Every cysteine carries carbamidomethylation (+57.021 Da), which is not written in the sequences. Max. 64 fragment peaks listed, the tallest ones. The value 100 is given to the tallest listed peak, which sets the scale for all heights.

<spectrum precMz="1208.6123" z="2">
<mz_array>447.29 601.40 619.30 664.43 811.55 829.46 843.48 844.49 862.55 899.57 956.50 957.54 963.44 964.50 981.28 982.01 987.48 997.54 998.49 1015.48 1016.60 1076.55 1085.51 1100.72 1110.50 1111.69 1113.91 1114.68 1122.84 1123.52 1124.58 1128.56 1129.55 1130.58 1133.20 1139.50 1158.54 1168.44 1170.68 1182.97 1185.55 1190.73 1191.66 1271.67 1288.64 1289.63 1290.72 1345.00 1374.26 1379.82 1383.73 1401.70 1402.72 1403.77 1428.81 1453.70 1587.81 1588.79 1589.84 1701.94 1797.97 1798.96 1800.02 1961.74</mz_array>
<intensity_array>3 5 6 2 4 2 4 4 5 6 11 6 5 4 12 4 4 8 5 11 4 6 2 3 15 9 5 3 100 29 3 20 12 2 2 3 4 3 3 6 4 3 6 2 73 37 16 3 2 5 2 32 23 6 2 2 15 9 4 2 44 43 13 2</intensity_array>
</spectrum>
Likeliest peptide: TAPWYPLWLPDLTGNQDSLTK [near certain, 99%]
PTMs: none
Chemical formula: C113H166N26O33
Monoisotopic mass: 2415.2111 Da
Neutral mass: 2415.210 Da
Marked peaks: {"1122.84": "y19++", "1288.64": "y12", "1797.97": "y16", "1798.96": "y16 M+1", "1289.63": "y12 M+1", "1401.70": "y13", "1402.72": "y13 M+1", "1128.56": "b9", "1110.50": "b9-H2O", "1587.81": "y14", "981.28": "y17++", "1129.55": "b9 M+1", "1015.48": "b8", "1588.79": "y14 M+1", "1111.69": "b9-H2O M+1", "997.54": "b8-H2O", "899.57": "y16++", "1076.55": "y10", "1191.66": "y11", "619.30": "b5", "963.44": "y9", "862.55": "y8", "601.40": "b5-H2O", "811.55": "b7-H2O", "844.49": "y8-H2O", "964.50": "y9 M+1", "987.48": "a8", "1016.60": "b8 M+1", "1100.72": "a9", "1453.70": "b12", "1271.67": "y12-NH3", "1383.73": "y13-H2O", "829.46": "b7"}

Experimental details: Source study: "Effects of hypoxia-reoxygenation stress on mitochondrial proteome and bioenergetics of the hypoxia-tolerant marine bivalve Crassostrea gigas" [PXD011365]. Species of origin: Magallana gigas. Conditions of this sample: material: gill mitochondria; extract: phosphoprotein-enriched mitochondrial proteins. The sample was digested using trypsin. Fragments were measured at unit resolution, so match them within 0.5 m/z.